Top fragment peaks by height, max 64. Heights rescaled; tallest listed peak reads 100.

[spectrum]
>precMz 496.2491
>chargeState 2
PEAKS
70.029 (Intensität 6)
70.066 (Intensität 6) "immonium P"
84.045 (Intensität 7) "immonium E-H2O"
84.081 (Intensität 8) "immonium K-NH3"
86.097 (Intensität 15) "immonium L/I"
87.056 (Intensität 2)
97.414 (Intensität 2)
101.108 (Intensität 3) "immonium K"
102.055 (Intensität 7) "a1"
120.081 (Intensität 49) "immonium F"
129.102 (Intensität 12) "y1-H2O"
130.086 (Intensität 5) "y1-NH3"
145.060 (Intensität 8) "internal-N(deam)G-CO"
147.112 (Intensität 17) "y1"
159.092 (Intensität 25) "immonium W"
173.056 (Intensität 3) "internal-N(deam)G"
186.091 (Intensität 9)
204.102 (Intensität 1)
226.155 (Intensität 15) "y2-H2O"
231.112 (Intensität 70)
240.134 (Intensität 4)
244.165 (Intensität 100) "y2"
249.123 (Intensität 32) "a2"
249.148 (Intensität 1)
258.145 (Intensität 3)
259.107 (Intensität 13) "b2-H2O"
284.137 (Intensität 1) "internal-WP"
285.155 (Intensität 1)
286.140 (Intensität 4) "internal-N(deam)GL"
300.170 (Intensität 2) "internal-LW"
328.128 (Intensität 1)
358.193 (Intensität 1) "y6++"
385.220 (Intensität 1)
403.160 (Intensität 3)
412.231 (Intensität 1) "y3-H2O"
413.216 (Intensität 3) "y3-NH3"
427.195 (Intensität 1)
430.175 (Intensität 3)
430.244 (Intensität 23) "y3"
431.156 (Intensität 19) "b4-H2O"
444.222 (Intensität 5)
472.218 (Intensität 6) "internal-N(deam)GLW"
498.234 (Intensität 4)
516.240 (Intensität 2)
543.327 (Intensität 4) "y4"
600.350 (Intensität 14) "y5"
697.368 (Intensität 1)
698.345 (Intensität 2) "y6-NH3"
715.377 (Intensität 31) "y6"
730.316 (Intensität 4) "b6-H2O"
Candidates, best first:
1) EFN(deam)GLWPK - firm, 99%
Elemental formula: C48H66N10O13
Mass error: +2.6 ppm
Share of listed intensity explained: 79%
Backbone bonds with an ion: 6 of 7
Neutral mass: 990.484 Da
Stretches of unproven order: E1-F2

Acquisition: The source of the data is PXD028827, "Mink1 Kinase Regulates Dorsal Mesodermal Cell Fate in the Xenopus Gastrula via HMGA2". Sample source (organism): Xenopus tropicalis. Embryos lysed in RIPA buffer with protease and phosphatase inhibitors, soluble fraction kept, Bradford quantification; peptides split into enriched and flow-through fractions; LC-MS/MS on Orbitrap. Conditions of this sample: material: whole embryo lysate, soluble fraction; genotype: wild type; treatment: uninjected control; time: stage 12. Instrument: LTQ Orbitrap Elite.